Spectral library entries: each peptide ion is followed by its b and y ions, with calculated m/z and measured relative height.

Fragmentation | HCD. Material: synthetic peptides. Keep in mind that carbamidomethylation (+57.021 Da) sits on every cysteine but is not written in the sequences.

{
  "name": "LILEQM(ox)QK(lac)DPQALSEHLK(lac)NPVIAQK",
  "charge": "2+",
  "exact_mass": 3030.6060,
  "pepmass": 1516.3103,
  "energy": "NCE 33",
  "mass_to_charge": [147.11,227.18,346.21,459.29,655.41,769.46,1187.60,1435.79,1845.02],
  "RelativeIntensity": [25,60,100,46,94,49,39,38,57],
  "annotation": ["y1","b2","y3","y4","y6","y7","b9","y12","y16"]
}

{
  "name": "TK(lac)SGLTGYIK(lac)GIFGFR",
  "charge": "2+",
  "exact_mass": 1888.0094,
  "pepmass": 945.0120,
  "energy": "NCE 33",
  "mass_to_charge": [175.12,302.17,322.19,379.21,389.20,446.22,526.28,559.31,639.36,696.38,880.44,896.50,1009.58,1172.65,1229.67,1330.72,1443.80,1500.82,1587.85],
  "RelativeIntensity": [18,63,6,21,29,14,37,7,6,53,3,50,39,21,87,98,15,35,100],
  "annotation": ["y1","b2","y2","y3","b3","b4","y4","b5","y5","y6","b8","y7","y8","y9","y10","y11","y12","y13","y14"]
}

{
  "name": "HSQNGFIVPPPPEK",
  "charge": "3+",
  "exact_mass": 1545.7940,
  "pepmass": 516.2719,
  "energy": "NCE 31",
  "mass_to_charge": [147.11,187.11,225.10,234.10,235.63,262.61,276.16,284.16,332.69,336.15,373.21,392.69,467.20,470.26,490.75,524.22,540.81,567.31,636.33,664.37,671.29,700.85,705.37,763.43,784.37,876.52,883.44,1023.59],
  "RelativeIntensity": [28,1,8,11,1,11,7,10,31,6,10,1,1,45,1,30,1,43,2,100,54,1,1,10,39,1,11,1],
  "annotation": ["y1","y3^2","b2","b4^2","y4^2","b5^2","y2","y5^2","y6^2","b6^2","y3","b7^2","b4","y4","b9^2","b5","y10^2","y5","b12^2","y6","b6","b13^2","y13^2","y7","b7","y8","b8","y9"]
}

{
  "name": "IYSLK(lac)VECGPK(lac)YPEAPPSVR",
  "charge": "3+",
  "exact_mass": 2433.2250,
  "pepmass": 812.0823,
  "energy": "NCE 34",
  "mass_to_charge": [175.12,274.19,277.15,278.17,339.20,364.19,426.73,458.27,477.27,508.26,555.32,626.36,656.85,677.39,755.40,776.46,852.46,905.50,1015.52,1122.55,1215.64,1312.69,1369.71,1419.72],
  "RelativeIntensity": [7,1,4,4,1,5,16,6,2,1,36,30,2,5,14,5,100,2,21,1,2,1,2,2],
  "annotation": ["y1","y2","b2","y5^2","b5^2","b3","y8^2","y4","b4","y9^2","y5","y6","y11^2","b5","y7","b6","y8","b7","y9","b9","y10","y11","y12","b11"]
}

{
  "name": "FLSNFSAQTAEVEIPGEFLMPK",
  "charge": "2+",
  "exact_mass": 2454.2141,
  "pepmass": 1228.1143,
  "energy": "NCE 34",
  "mass_to_charge": [147.11,244.17,261.16,375.21,630.34,635.36,918.48,1031.56,1459.75],
  "RelativeIntensity": [34,56,42,23,56,15,100,18,19],
  "annotation": ["y1","y2","b2","y3","y11^2","y5","y8","y9","y13"]
}

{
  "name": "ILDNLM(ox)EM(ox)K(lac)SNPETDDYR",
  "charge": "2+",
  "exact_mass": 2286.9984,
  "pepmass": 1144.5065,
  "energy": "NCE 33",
  "mass_to_charge": [175.12,338.18,453.21,456.25,568.24,669.28,895.38,1009.42,1096.45,1296.57],
  "RelativeIntensity": [45,100,30,22,11,20,79,20,25,15],
  "annotation": ["y1","y2","y3","b4","y4","y5","y7","y8","y9","y10"]
}